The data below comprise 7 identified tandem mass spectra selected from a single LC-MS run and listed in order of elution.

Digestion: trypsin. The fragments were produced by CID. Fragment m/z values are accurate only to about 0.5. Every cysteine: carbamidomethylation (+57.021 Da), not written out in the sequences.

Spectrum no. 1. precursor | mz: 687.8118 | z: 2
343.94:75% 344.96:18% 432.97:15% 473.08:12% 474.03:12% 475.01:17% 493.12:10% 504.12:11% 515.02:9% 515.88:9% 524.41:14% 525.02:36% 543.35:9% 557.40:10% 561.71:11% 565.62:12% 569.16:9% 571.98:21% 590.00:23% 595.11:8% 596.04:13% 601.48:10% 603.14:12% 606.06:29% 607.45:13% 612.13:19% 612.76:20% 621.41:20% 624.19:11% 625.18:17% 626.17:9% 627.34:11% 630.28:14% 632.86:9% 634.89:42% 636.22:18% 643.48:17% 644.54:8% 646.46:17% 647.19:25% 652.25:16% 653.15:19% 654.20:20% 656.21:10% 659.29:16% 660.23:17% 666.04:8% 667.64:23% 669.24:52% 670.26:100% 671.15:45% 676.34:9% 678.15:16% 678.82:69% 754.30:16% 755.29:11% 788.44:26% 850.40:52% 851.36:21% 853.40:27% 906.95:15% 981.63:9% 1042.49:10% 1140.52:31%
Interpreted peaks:
625.18 → y5
754.30 → y6 +E
853.40 → y7 +V
1140.52 → y10 +GTE
621.41 → b6
504.12 → b5-H2O
678.82 → parent-H2O(2+)
626.17 → y5 isotope
Potential peptides:
  YAGTEVEYNNSK 0.90
Modifications: none; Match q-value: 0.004

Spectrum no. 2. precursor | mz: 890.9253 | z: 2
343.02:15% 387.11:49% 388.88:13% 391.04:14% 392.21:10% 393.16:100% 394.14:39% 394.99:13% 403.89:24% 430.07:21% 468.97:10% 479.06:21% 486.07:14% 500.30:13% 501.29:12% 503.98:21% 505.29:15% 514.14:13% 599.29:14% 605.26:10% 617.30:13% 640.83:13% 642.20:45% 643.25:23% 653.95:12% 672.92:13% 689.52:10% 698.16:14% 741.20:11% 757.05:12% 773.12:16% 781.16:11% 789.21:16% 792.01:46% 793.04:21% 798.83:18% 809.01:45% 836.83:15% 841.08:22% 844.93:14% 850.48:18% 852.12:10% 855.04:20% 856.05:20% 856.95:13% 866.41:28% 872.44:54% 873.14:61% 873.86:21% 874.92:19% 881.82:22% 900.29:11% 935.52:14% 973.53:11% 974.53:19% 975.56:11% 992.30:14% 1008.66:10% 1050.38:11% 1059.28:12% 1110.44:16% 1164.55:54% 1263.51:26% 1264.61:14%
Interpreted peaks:
605.26 → y5
935.52 → y8 +TTQ
992.30 → y9 +G
1164.55 → y11 +GD
1263.51 → y12 +V
617.30 → b6
789.21 → b8 +GD
974.53 → y9-H2O
387.11 → b4-H2O
500.30 → b5-H2O
599.29 → b6-H2O
881.82 → parent-H2O(2+)
975.56 → y9-H2O isotope
1264.61 → y12 isotope
Potential peptides:
  DSTTIVGDGTTQEEVTK 0.90
Modifications: none; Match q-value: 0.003

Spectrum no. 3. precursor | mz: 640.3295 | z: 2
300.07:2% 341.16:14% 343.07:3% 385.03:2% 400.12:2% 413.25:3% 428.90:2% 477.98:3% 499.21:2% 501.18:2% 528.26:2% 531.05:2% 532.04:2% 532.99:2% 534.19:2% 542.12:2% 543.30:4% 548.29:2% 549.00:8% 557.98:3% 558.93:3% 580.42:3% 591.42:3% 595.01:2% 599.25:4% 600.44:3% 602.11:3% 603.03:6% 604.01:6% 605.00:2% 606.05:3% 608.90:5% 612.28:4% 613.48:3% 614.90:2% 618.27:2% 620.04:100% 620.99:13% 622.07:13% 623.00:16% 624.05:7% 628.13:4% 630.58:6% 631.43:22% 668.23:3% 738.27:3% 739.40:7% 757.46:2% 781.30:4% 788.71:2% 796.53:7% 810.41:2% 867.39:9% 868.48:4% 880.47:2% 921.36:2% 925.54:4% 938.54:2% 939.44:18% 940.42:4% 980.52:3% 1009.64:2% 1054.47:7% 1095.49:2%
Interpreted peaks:
341.16 → y3 +PPK
580.42 → y6 +PAA
867.39 → y9 +GDD
980.52 → y10 +I
300.07 → b3 +ALD
413.25 → b4 +I
939.44 → b10
921.36 → b10-H2O
631.43 → parent-H2O(2+)
940.42 → b10 isotope
Potential peptides:
  ALDIGDDPAAPPK 0.99
Modifications: none; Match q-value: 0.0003

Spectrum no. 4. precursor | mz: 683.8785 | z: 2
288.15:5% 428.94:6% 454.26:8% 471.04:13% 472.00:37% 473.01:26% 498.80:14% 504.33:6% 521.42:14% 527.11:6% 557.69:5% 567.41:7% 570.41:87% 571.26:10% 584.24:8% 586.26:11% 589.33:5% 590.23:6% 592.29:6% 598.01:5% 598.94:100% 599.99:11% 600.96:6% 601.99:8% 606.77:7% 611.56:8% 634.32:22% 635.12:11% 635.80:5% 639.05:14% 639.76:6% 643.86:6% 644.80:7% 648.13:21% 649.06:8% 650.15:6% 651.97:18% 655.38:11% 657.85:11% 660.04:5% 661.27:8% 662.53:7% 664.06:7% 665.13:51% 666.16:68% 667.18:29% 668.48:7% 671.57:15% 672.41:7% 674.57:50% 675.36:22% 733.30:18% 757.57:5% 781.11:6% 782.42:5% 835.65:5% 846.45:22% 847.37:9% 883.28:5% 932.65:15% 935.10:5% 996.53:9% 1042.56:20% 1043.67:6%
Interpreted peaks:
586.26 → y5
733.30 → y6 +M[Oxidation]
846.45 → y7 +I
1042.56 → y9 +PV
570.41 → y10(2+) +P
598.94 → y11(2+) +G
634.32 → b7
454.26 → y4-H2O
674.57 → parent-H2O(2+)
847.37 → y7 isotope
1043.67 → y9 isotope
Potential peptides:
  VAGPPVIM[Oxidation]NPISR 0.99
Modifications: oxidation on M8; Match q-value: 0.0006

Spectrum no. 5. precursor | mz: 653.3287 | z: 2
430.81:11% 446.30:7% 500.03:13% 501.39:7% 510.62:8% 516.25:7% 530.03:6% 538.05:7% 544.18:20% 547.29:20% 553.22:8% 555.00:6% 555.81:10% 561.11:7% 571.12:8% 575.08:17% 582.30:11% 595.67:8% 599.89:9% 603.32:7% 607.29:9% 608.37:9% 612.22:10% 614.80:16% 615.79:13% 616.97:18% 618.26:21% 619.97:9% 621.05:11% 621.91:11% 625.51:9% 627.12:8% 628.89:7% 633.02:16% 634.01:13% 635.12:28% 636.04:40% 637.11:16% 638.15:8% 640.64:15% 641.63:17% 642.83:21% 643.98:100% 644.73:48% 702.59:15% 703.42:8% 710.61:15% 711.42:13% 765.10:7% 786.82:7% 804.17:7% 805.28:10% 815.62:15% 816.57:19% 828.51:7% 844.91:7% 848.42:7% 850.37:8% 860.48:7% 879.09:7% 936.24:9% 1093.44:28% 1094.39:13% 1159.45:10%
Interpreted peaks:
446.30 → y3 +WLK
850.37 → y7
1093.44 → y10 +DGA
547.29 → y10(2+)
603.32 → b6
860.48 → b9 +GAE
1159.45 → b11 +WL
643.98 → parent-H2O(2+)
1094.39 → y10 isotope
Potential peptides:
  VIDGAM[Oxidation]GAEWLK 0.99
Modifications: oxidation on M6; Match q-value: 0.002

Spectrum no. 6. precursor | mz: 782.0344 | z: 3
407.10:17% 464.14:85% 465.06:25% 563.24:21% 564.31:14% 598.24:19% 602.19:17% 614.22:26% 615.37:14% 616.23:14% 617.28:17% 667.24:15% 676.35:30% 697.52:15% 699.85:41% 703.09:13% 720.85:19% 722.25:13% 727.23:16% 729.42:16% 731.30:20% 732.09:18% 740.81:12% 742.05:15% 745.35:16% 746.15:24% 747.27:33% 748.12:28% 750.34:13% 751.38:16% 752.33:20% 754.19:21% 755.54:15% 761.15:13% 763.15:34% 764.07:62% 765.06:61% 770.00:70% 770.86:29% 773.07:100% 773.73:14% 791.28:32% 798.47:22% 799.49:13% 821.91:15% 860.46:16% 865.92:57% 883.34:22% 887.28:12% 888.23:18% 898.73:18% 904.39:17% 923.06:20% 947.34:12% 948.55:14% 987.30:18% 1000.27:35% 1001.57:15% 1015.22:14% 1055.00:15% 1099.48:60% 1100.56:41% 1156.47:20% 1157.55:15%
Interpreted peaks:
676.35 → y5
791.28 → y6 +D
904.39 → y7 +L
602.19 → y10(2+) +EGL
731.30 → y12(2+) +EE
865.92 → y15(2+) +GVI
987.30 → y17(2+) +EI
614.22 → b5
883.34 → b8 +GVI
720.85 → b13(2+)
887.28 → y7-NH3
752.33 → b7-H2O
615.37 → b5 isotope
Potential peptides:
  GWQEIGVIEEEGLLDEEDQR 0.90
Modifications: none; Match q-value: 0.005

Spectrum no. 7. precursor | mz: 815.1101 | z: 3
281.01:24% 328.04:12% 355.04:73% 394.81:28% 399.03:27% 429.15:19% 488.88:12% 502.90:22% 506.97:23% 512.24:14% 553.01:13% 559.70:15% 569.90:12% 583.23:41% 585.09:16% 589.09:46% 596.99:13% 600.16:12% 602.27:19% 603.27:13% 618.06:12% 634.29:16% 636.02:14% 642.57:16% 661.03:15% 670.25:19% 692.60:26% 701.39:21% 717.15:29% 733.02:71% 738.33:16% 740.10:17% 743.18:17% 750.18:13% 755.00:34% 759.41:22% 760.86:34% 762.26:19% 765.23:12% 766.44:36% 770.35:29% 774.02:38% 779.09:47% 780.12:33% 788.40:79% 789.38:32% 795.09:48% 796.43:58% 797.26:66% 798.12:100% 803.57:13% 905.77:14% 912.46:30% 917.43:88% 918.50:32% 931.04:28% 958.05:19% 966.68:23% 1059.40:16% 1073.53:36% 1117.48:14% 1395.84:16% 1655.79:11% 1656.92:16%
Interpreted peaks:
634.29 → y6
788.40 → y8 +PG
394.81 → y8(2+)
917.43 → y9 +E
1117.48 → y11 +SI
717.15 → y14(2+) +DLS
766.44 → y15(2+) +V
931.04 → y18(2+) +SLE
966.68 → y19(2+) +A
328.04 → b3 +DVL
399.03 → b4 +A
512.24 → b5 +L
583.23 → b6 +A
670.25 → b7 +S
912.46 → b9 +LE
1655.79 → b16
905.77 → b18(2+) +PG
429.15 → y4-NH3
770.35 → y8-H2O
755.00 → b15-H2O(2+)
789.38 → y8 isotope
918.50 → y9 isotope
Potential peptides:
  DVLALASLEVDLSSIEPGSTVTVK 0.99
Modifications: none; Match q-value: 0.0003